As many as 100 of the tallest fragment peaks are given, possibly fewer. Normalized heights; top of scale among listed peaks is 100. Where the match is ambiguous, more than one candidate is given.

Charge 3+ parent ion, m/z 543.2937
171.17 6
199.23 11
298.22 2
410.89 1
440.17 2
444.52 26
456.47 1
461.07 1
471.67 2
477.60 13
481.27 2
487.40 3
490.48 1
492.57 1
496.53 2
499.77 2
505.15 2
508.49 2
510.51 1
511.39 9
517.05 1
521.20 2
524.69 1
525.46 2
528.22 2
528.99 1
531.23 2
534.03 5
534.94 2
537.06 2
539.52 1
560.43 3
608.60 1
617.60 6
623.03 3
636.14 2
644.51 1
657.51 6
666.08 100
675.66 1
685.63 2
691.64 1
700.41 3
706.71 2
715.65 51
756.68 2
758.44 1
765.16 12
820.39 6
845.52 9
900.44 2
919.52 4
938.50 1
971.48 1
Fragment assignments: y5 (511.39); y10²⁺ (560.43); y11²⁺ (617.60); y12²⁺ (666.08); y12³⁺ (444.52); y13²⁺ (715.65); y13³⁺ (477.60); y14²⁺ (765.16); b2 (199.23); b7-NH3 (700.41); a2 (171.17); a8 (845.52)
Leading candidate: VVVPNAHREDAPAPR
Reliability: confident
Chemical formula: C70H114N24O21 | Monoisotopic mass: 1626.8590 Da | Explained intensity: 75% | Bond coverage: 6 of 14 | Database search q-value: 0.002 | Precursor neutral mass: 1626.859 Da

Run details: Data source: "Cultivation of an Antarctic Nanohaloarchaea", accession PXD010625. Sample details: run type: fraction series; organism: Candidatus Nanohaloarchaeum antarcticus with Halorubrum lacusprofundi (enrichment co-culture); material: cells (whole cell protein extract); extract: SDS-PAGE gel slice, in-gel trypsin digest; fraction: gel slice 52-95 kDa. Protein digestion was performed with trypsin. Spectra were acquired on Orbitrap Fusion Lumos. Fragment m/z values are accurate only to about 0.5.